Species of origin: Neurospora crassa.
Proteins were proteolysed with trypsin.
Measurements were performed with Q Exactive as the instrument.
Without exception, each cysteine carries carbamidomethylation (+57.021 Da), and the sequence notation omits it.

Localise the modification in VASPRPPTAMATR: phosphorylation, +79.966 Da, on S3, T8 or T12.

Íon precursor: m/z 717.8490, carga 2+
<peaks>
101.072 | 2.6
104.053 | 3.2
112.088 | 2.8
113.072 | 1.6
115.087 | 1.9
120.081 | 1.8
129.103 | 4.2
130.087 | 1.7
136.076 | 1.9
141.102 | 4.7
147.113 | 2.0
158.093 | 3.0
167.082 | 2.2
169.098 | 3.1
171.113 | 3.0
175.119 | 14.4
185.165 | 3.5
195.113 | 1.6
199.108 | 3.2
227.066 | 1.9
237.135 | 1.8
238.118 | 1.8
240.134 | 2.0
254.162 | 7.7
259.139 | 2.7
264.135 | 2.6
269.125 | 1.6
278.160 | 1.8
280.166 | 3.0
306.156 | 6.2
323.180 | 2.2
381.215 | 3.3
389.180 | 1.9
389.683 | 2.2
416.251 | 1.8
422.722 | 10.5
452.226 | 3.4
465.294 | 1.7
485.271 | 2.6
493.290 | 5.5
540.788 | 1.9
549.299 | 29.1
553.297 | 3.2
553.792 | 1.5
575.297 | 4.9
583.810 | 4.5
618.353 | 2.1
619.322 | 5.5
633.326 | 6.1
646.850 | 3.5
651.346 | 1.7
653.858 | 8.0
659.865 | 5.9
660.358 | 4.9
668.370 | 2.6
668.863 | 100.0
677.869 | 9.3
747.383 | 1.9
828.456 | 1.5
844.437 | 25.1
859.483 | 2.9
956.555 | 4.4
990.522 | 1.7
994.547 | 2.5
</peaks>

The answer is S3, corresponding to VAS[Phospho]PRPPTAMATR. The ions y8^2 at 422.722, y10^2 at 549.299 and y8 at 844.437 fit S3 and not T8. y8^2 at 422.722, y10^2 at 549.299 and y8 at 844.437 can be explained by S3 but not by T12.

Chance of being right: 99%
Explained peaks:
175.119 y1
747.383 y7
844.437 y8
422.722 y8^2
549.299 y10^2
171.113 b2
158.093 y1-NH3
259.139 y2-NH3
540.788 y10-NH3^2
583.810 y11-H3PO4^2
619.322 y12-H3PO4^2
240.134 b3-H3PO4
493.290 b5-H3PO4
859.483 b9-H3PO4
990.522 b10-H3PO4
668.863 parent-H3PO4^2
195.113 int. PP
199.108 int. PT
254.162 int. PR
104.053 imm M
112.088 imm R-NH3